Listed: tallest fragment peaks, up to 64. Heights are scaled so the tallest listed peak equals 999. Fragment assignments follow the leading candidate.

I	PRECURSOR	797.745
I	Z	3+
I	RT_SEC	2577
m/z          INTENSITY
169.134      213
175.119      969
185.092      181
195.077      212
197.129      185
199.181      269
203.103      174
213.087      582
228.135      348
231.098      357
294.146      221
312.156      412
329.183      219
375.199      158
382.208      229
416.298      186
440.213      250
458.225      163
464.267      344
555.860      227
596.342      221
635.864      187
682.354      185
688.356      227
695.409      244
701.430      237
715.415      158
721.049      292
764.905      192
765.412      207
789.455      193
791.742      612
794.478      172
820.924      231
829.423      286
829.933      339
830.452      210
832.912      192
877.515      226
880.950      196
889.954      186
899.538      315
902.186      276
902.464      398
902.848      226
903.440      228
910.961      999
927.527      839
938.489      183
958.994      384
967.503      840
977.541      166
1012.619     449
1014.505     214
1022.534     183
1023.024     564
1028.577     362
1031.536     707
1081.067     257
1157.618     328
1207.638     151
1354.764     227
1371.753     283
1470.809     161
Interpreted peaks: 175.119 (y1 +R) | 635.864 (y10 2+) | 764.905 (y12 2+ +EE) | 829.423 (y13 2+ +E) | 910.961 (y14 2+ +Y) | 967.503 (y15 2+ +L) | 1031.536 (y16 2+ +Q) | 1081.067 (y17 2+ +V) | 721.049 (y17 3+) | 231.098 (b2 +ET) | 458.225 (b4 +VQ) | 820.924 (y13-NH3 2+) | 958.994 (y15-NH3 2+) | 1022.534 (y16-H2O 2+) | 1023.024 (y16-NH3 2+) | 213.087 (b2-H2O) | 312.156 (b3-H2O) | 440.213 (b4-H2O) | 203.103 (a2) | 791.742 (parent-H2O 3+) | 228.135 (internal VQ) | 329.183 (internal TVQ) | 765.412 (y12 2+ 13C)
Interpretation: ETVQLYEEEVRELEEALRR (confidence 90%)
Modified residues: none | Chemical formula: C102H167N29O37 | Theoretical neutral mass: 2390.2078 Da | Cleavages seen: 8 of 18 | Neutral mass: 2390.213 Da | Order not fixed by the main ion series: E1-T2, V10-R18
Probable co-eluting peptide: LLPVGQTIVVTIETPEGIDIKR, charge 3, m/z 797.80; its peaks: 416.298 (y3) | 701.430 (y6) | 927.527 (y8) | 1028.577 (y9) | 1157.618 (y10) | 1371.753 (y12) | 1470.809 (y13)

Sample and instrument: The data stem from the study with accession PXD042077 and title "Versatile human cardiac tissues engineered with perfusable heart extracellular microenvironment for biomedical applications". The specimen is from Sus scrofa domesticus. Experimental condition: material: decellularized heart extracellular matrix hydrogel. For digestion, trypsin was used. MS instrument: Q Exactive HF | fragmentation: HCD.